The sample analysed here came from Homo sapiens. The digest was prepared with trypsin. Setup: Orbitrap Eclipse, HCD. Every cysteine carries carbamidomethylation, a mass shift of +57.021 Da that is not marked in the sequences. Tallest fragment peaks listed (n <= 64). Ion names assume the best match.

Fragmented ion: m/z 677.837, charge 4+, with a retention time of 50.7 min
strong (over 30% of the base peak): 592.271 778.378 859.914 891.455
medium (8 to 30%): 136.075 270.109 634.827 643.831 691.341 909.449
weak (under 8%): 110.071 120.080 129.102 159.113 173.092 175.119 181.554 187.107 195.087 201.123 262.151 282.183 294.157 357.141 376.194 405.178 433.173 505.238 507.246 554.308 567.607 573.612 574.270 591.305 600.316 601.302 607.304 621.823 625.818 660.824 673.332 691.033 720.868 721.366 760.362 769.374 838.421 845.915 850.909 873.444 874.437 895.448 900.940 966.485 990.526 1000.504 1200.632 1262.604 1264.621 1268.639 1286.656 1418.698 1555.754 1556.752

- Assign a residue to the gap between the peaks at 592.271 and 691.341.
  Difference 99.070, in line with valine (V) (residue mass 99.068).

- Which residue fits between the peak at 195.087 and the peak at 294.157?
  Spacing 99.070 -> valine (V), residue mass 99.068.

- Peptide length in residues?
  It has 25 residues.

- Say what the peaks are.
    175.119 y1 +R
  262.151 y2 +S
  376.194 y3 +N
  505.238 y4 +E
  592.271 y5 +S
  691.341 y6 +V
  778.378 y7 +S
  891.455 y8 +L
  990.526 y9 +V
  195.087 b2 +HG
  294.157 b3 +V
  554.308 b5 +FL
  600.316 b11(2+)
  1286.656 b12 +S
  643.831 b12(2+)
  720.868 b14(2+) +PG
  1555.754 b15 +D
  859.914 b16(2+) +Y
  573.612 b16(3+)
  909.449 b17(2+) +V
  760.362 y7-H2O
  873.444 y8-H2O
  874.437 y8-NH3
  591.305 b11-H2O(2+)
  1268.639 b12-H2O
  634.827 b12-H2O(2+)
  769.374 b15-H2O(2+)
  850.909 b16-H2O(2+)
  900.940 b17-NH3(2+)
  1000.504 b19-H2O(2+)
  159.113 internal SV-CO
  187.107 internal SV
  201.123 internal LS
  270.109 internal PGD
  357.141 internal SPGD
  433.173 internal PGDY
  110.071 imm H
  120.080 imm F
  136.075 imm Y
  721.366 b14(2+)+i
  1556.752 b15+i

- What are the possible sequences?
  HGVFLVRDSSTSPGDYVLSVSENSR, 0.99

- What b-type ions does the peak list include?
  b2, b3, b5, b11, b12, b14, b15, b16 and b17.

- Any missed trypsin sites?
  Yes, 1: after R7.

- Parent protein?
  Adapter molecule crk (CRK, P46108), residues 32 to 56.